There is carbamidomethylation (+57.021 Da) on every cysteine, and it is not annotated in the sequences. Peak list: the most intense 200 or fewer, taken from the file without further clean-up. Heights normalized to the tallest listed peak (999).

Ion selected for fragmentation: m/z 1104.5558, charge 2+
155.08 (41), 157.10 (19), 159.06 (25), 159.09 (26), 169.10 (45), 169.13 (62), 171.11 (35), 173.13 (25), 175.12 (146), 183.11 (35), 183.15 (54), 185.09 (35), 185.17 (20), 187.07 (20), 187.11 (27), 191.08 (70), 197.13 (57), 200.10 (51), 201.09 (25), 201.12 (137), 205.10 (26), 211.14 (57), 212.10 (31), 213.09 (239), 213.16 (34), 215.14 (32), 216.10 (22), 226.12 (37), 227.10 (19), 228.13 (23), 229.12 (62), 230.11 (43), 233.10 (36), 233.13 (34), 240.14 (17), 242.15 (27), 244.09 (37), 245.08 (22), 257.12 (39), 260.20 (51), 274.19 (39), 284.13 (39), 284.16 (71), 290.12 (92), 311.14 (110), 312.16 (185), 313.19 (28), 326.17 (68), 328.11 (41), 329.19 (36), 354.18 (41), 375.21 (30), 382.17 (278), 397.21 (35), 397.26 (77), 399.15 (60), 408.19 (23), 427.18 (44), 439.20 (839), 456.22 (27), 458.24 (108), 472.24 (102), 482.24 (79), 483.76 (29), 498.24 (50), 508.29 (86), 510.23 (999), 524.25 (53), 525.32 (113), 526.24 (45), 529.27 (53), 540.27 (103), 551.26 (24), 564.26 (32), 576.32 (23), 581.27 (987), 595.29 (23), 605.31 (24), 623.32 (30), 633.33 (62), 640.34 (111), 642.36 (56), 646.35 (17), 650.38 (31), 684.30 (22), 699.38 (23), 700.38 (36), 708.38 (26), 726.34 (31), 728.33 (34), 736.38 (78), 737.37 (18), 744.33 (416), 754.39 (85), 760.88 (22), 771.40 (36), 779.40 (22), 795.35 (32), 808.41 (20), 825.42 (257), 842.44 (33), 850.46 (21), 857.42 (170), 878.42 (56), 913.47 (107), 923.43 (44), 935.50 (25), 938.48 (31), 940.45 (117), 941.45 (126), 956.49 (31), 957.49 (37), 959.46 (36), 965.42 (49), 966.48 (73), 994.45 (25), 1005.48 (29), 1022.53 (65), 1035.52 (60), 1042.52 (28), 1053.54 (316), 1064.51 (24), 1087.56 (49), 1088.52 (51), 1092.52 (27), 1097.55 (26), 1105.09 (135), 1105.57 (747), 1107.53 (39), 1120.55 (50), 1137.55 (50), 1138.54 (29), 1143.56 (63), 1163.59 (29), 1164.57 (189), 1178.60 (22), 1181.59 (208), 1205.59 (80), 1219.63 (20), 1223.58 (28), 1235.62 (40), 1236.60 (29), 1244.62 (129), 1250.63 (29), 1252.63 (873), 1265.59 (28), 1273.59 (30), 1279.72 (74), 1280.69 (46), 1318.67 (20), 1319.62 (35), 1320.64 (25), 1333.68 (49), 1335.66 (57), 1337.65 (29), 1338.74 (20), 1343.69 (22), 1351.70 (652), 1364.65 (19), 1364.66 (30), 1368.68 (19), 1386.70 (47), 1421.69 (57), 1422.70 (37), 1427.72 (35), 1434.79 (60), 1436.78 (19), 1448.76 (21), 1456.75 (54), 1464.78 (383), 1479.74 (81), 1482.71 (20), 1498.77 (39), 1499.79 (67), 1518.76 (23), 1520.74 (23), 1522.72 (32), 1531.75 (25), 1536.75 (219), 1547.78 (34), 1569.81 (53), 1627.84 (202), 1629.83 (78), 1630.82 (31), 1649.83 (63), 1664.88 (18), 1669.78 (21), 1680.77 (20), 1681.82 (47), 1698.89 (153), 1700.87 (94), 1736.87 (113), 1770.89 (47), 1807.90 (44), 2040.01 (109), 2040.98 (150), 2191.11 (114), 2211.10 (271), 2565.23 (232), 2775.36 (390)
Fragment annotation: a2 (155.08) | internal VA (171.11) | internal LV-CO (185.17) | internal DA (187.07) | internal AQ (200.10) | internal LD-CO (201.12) | internal LV (213.16) | internal DQ-CO (216.10) | a3 (226.12) | internal LD (229.12) | internal QL (242.15) | internal DQ (244.09) | internal AGAG (257.12) | y2 (260.20) | b4 (311.14) | internal AQL (313.19) | a5 (354.18) | b5 (382.17) | y3 (397.26) | b6 (439.20) | a7 (482.24) | y4-NH3 (508.29) | b7 (510.23) | y4 (525.32) | b8 (581.27) | y5-NH3 (623.32) | y5 (640.34) | y6-H2O (736.38) | b9 (744.33) | y6 (754.39) | y7 (825.42) | b10 (857.42) | y8-NH3 (923.43) | b11-H2O (938.48) | y8 (940.45) | y8 isotope (941.45) | b11 (956.49) | b11 isotope (957.49) | y9-H2O (1035.52) | y9 (1053.54) | y10-H2O (1163.59) | y10-NH3 (1164.57) | y10 (1181.59) | y11 (1252.63) | y12-H2O (1333.68) | y12 (1351.70) | y13 (1464.78) | y14 (1627.84) | y15 (1698.89)
Proposed sequence: (-17.03)-QAAGAGAAYLVAQLDANDQHLK, 0.99
Mods: cyclisation to pyroglutamate on the N-terminus
Theoretical neutral mass: 2207.0971 Da
Intensity explained: 51%
Organism: Streptomyces rimosus
Residues the ladder does not order: Q1-G4, L21-K22

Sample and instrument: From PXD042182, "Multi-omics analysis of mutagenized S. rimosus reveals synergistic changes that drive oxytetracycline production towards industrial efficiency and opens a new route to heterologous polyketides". The biological source of the sample is Streptomyces rimosus subsp. rimosus. The sample: material: cells. Peptides were generated by digestion with trypsin. Acquisition instrument: Q Exactive HF. The software merged each recognised isotope cluster into one peak at charge 1.